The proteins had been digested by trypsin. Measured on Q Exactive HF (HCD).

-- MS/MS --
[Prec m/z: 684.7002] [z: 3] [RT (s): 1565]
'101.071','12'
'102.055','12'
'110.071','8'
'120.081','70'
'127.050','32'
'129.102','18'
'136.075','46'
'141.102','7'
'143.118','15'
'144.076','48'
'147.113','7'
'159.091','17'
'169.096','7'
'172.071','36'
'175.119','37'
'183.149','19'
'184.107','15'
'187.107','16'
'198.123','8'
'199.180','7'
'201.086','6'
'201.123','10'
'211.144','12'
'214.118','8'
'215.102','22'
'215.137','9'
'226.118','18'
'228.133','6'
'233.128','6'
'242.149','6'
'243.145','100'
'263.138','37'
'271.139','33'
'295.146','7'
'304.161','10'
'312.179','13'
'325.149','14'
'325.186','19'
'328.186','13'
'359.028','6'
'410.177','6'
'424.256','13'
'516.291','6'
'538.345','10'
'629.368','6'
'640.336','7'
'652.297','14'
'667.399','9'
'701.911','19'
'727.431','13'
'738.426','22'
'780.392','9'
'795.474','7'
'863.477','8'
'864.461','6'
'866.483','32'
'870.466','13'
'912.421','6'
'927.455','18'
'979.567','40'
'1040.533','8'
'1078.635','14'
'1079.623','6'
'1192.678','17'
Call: (+57.02)-NVYTDPLNVLQAELLHR - probable
Error: -0.6 ppm
Explained intensity: 57%
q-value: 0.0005
Measured neutral mass: 2051.079 Da
Residues the ladder does not order: Y3-D5, P6-L7, A12-E13
Identified fragments:
- 243.145: a2
- 144.076: a1
- 136.075: imm Y
- 979.567: y8
- 175.119: y1
- 263.138: internal VY
- 172.071: b1
- 271.139: b2
- 866.483: y7
- 738.426: y6
- 701.911: y12^2+
- 183.149: internal PL-CO
- 325.186: internal PLN
- 1192.678: y10
- 1078.635: y9
- 312.179: y2
- 424.256: internal PLNV
- 211.144: internal PL
- 101.071: imm Q
- 102.055: imm E
- 538.345: y4
- 214.118: internal NV
- 110.071: imm H
- 228.133: internal LN
- 242.149: internal LQ
- 201.086: internal AE